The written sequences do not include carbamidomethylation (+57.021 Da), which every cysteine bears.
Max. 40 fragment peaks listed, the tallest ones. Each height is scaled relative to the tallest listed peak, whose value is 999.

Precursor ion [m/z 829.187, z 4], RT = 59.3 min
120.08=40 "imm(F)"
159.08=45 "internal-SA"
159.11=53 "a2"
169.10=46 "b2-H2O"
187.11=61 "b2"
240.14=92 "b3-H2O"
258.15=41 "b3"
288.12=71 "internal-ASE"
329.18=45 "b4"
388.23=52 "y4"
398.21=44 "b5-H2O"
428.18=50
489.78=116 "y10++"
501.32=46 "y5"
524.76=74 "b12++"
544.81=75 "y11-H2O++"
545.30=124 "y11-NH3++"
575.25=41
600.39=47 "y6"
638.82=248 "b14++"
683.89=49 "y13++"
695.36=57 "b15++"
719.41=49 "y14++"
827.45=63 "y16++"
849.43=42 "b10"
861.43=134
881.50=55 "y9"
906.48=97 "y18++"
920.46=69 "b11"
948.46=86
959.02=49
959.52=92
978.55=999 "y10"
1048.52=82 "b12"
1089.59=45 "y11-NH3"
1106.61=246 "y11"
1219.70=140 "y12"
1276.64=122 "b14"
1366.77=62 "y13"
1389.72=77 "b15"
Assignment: VSAASPGHAAAQLDLISASEAFLQPSGHVIAAAR, probability 99%
Mods: none
Chemical formula: C145H233N43O46
Theoretical neutral mass: 3312.7215 Da
Share of listed intensity explained: 89%
Cleavages seen: 19 of 33
Source protein: Talin-1 isoform X1 (LOC113499982, A0A7E5W6Y1)
Location: 991-1024
Stretches of unproven order: V1-S2, S5-A10, L13-D14, S17-A18, S19-E20, S26-H28, A31-R34

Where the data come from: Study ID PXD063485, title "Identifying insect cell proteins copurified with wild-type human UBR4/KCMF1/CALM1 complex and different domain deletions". The biological material was derived from Trichoplusia ni. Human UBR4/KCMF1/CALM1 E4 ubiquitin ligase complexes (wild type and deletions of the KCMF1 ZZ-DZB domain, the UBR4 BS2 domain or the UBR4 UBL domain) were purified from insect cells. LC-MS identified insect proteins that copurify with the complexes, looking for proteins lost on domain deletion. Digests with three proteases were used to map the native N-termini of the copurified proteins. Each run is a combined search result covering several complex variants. Experimental condition: strain: High Five cells; material: purified recombinant human UBR4/KCMF1/CALM1 complex with copurified insect proteins; extract: HisTrap affinity and size-exclusion purification. Proteins were subjected to digestion with trypsin. The peptide ions were fragmented by HCD; the mass spectrometer was Orbitrap Exploris 480.